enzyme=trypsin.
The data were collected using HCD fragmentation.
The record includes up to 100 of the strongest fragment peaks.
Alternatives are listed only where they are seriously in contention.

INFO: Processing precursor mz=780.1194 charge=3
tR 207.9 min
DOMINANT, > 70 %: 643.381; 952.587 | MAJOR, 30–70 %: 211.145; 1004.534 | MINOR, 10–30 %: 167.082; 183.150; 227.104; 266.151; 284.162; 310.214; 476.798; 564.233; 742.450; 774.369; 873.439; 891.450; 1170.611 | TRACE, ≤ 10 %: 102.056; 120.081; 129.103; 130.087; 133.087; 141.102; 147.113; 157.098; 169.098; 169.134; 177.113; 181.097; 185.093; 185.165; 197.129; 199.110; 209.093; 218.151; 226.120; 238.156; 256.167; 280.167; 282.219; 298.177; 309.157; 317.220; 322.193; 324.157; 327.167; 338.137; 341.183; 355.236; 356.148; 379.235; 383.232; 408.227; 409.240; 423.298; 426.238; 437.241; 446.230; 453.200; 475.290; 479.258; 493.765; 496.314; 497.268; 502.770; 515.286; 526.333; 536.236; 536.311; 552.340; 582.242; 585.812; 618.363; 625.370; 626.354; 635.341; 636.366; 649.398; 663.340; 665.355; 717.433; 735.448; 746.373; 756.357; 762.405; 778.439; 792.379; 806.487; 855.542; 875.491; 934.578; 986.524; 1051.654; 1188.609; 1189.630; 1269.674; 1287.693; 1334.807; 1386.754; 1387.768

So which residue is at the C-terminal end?
It is lysine (K).

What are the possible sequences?
1. EPEPEPIVLPSVVPLVPAGTVAK (confidence 99%)

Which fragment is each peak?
{"147.113": "y1", "218.151": "y2", "317.220": "y3", "475.290": "y5", "643.381": "y7", "322.193": "y7++", "742.450": "y8", "855.542": "y9", "952.587": "y10", "476.798": "y10++", "1051.654": "y11", "526.333": "y11++", "1334.807": "y14", "227.104": "b2", "356.148": "b3", "453.200": "b4", "582.242": "b5", "792.379": "b7", "891.450": "b8", "1004.534": "b9", "1188.609": "b11", "1287.693": "b12", "1386.754": "b13", "129.103": "y1-H2O", "130.087": "y1-NH3", "625.370": "y7-H2O", "626.354": "y7-NH3", "934.578": "y10-H2O", "209.093": "b2-H2O", "338.137": "b3-H2O", "564.233": "b5-H2O", "774.369": "b7-H2O", "873.439": "b8-H2O", "986.524": "b9-H2O", "1170.611": "b11-H2O", "1269.674": "b12-H2O", "102.056": "a1", "199.110": "a2", "141.102": "int PA-CO", "157.098": "int PS-CO", "167.082": "int PS-H2O", "169.098": "int PA", "169.134": "int VP-CO", "183.150": "int PI-CO", "185.093": "int PS", "197.129": "int VP", "211.145": "int PI", "226.120": "int PAG", "266.151": "int PSV-H2O", "280.167": "int LPS-H2O", "284.162": "int PSV", "298.177": "int LPS", "310.214": "int PIV", "324.157": "int PEP", "327.167": "int PAGT", "383.232": "int PSVV", "423.298": "int PIVL", "426.238": "int PAGTV", "437.241": "int PEPI", "536.311": "int PEPIV", "649.398": "int PEPIVL", "663.340": "int PEPEPI", "1387.768": "b13 iso1"}